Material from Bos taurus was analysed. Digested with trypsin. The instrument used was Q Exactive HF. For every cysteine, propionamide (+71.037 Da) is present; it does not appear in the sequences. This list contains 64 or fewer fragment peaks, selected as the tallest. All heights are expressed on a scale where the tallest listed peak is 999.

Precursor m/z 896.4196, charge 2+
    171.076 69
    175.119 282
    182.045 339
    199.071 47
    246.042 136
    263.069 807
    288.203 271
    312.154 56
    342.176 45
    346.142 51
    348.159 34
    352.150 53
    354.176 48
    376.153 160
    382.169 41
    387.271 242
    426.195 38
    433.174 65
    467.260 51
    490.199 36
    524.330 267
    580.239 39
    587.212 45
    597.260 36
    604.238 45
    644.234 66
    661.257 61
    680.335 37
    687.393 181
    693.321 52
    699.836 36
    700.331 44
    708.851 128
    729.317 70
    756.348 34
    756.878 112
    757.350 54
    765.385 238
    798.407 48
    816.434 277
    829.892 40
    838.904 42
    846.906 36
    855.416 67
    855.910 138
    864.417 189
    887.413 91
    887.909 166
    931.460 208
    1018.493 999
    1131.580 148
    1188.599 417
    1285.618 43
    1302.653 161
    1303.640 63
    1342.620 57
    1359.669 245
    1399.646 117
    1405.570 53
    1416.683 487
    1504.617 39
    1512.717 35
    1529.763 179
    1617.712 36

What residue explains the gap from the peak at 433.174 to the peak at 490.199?
For a gap of 57.025, the match is glycine (G), with residue mass 57.021.

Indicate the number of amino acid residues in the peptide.
Peptide length = 16 residues.

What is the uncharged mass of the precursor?
1790.825 Da, found by subtracting 1.00728 from the m/z and multiplying the difference by 2.

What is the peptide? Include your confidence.
DM(+15.99)LGGNGISDEYHVIR - very high, 99%

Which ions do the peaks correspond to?
175.119 → y1
288.203 → y2
387.271 → y3
524.330 → y4
687.393 → y5
816.434 → y6
931.460 → y7
1018.493 → y8
1131.580 → y9
1188.599 → y10
1302.653 → y11
1359.669 → y12
680.335 → y12(2+)
1416.683 → y13
708.851 → y13(2+)
1529.763 → y14
765.385 → y14(2+)
838.904 → y15(2+)
263.069 → b2
376.153 → b3
433.174 → b4
490.199 → b5
604.238 → b6
661.257 → b7
1405.570 → b13
1504.617 → b14
1617.712 → b15
1285.618 → y11-NH3
1342.620 → y12-NH3
1399.646 → y13-NH3
699.836 → y13-H2O(2+)
700.331 → y13-NH3(2+)
756.878 → y14-NH3(2+)
829.892 → y15-H2O(2+)
199.071 → b2-CH4SO
312.154 → b3-CH4SO
426.195 → b5-CH4SO
587.212 → b6-NH3
597.260 → b7-CH4SO
644.234 → b7-NH3
348.159 → a3
864.417 → precursor-CH4SO(2+)
887.413 → precursor-H2O(2+)
887.909 → precursor-NH3(2+)
342.176 → internal LGGN

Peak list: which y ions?
y1, y2, y3, y4, y5, y6, y7, y8, y9, y10, y11, y12, y13, y14 and y15.

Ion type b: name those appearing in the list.
b2, b3, b4, b5, b6, b7, b13, b14 and b15.